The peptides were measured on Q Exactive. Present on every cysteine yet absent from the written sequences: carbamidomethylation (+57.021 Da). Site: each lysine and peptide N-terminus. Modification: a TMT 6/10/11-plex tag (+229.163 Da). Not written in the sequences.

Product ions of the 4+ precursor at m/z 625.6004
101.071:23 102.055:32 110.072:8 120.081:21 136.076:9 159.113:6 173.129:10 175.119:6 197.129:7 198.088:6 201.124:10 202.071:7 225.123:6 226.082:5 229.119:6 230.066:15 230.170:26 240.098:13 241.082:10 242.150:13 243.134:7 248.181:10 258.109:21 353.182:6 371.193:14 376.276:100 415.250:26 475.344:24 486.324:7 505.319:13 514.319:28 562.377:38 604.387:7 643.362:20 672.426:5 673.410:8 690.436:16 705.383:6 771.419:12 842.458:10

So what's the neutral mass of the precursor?
In daltons, 2498.372, from (m/z − 1.00728) × 4.

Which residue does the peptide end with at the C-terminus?
K = lysine.

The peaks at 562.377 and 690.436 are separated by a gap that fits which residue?
Gap: 128.059 | Match: glutamine (Q) | Residue mass: 128.059

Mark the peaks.
376.28 = y1 +K; 475.34 = y2 +V; 562.38 = y3 +S; 690.44 = y4 +Q; 415.25 = b2 +GQ; 514.32 = b3 +V; 643.36 = b4 +E; 771.42 = b5 +Q; 842.46 = b6 +A; 672.43 = y4-H2O; 673.41 = y4-NH3; 486.32 = a3; 201.12 = int. VE-CO; 225.12 = int. EL-H2O; 229.12 = int. VE; 240.10 = int. EQ-H2O; 242.15 = int. LQ; 243.13 = int. EL; 258.11 = int. EQ; 353.18 = int. QEL-H2O; 371.19 = int. QEL; 101.07 = imm. Q; 102.06 = imm. E; 230.17 = intact tag

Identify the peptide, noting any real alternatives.
GQVEQANQELQELIQSVK
Confidence: near certain, 99%
Alternative assignments: nothing close

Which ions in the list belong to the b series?
b2, b3, b4, b5 and b6.

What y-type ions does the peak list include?
y1, y2, y3 and y4.

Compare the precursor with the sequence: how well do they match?
With a calculated m/z of 625.6009, the error comes to -0.8 ppm.

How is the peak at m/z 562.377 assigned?
The signal at m/z 562.377 is annotated y3: the last 3 residues (SVK), charge 1+.